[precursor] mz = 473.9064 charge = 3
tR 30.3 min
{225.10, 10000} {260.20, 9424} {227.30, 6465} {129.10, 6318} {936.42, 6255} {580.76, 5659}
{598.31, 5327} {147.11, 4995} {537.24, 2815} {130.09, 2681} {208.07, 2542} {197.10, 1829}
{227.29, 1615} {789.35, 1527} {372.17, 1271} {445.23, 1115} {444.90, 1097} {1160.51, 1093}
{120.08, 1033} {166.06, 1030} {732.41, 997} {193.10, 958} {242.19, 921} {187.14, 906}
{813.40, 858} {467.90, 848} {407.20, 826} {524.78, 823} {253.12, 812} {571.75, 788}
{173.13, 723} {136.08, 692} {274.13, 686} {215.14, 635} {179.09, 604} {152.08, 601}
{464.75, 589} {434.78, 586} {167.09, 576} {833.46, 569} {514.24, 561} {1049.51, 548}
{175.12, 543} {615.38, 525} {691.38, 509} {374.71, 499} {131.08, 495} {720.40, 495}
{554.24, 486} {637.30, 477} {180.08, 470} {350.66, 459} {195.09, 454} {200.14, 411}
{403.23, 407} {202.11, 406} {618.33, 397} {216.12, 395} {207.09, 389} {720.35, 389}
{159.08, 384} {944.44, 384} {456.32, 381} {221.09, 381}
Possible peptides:
* SHFGRDLMTDLK | 99%
Elemental formula: C61H98N18O19S
Calculated mass: 1418.6976 Da
Error: -0.2 ppm
Bonds covered: 8 of 11
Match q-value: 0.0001
From protein: Annexin A6 (ANXA6, P08133)
Protein's organism: Homo sapiens
Order not shown by the fragments: G4-D6, T9-D10
Identified fragments:
{225.10, 10000} [b2] {260.20, 9424} [y2] {227.30, 6465} [?] {129.10, 6318} [y1-H2O] {936.42, 6255} [?] {580.76, 5659} [b10(2+)]
{598.31, 5327} [y10(2+)] {147.11, 4995} [y1] {537.24, 2815} [?] {130.09, 2681} [y1-NH3] {208.07, 2542} [?] {197.10, 1829} [a2]
{227.29, 1615} [?] {789.35, 1527} [?] {372.17, 1271} [b3] {445.23, 1115} [y11(3+) 13C] {444.90, 1097} [y11(3+)] {1160.51, 1093} [b10]
{120.08, 1033} [imm(F)] {166.06, 1030} [?] {732.41, 997} [?] {193.10, 958} [?] {242.19, 921} [y2-H2O] {187.14, 906} [?]
{813.40, 858} [b7] {467.90, 848} [precursor-H2O(3+)] {407.20, 826} [b7(2+)] {524.78, 823} [y9(2+)] {253.12, 812} [?] {571.75, 788} [b10-H2O(2+)]
{173.13, 723} [?] {136.08, 692} [?] {274.13, 686} [?] {215.14, 635} [?] {179.09, 604} [?] {152.08, 601} [?]
{464.75, 589} [?] {434.78, 586} [?] {167.09, 576} [?] {833.46, 569} [?] {514.24, 561} [b9-H2O(2+)] {1049.51, 548} [?]
{175.12, 543} [?] {615.38, 525} [?] {691.38, 509} [?] {374.71, 499} [?] {131.08, 495} [?] {720.40, 495} [y6]
{554.24, 486} [?] {637.30, 477} [b11(2+)] {180.08, 470} [?] {350.66, 459} [b6(2+)] {195.09, 454} [?] {200.14, 411} [?]
{403.23, 407} [?] {202.11, 406} [?] {618.33, 397} [?] {216.12, 395} [?] {207.09, 389} [b2-H2O] {720.35, 389} [?]
{159.08, 384} [?] {944.44, 384} [b8] {456.32, 381} [?] {221.09, 381} [?]

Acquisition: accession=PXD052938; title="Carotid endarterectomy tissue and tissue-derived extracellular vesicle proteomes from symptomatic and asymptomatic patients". The sample was sourced from Homo sapiens. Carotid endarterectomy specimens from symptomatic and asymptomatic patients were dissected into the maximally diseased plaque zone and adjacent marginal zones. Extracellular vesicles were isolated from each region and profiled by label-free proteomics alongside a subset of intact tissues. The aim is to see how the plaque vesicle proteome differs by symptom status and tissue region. The protease used was trypsin. Spectra were acquired by HCD fragmentation; the instrument was Orbitrap Exploris 480.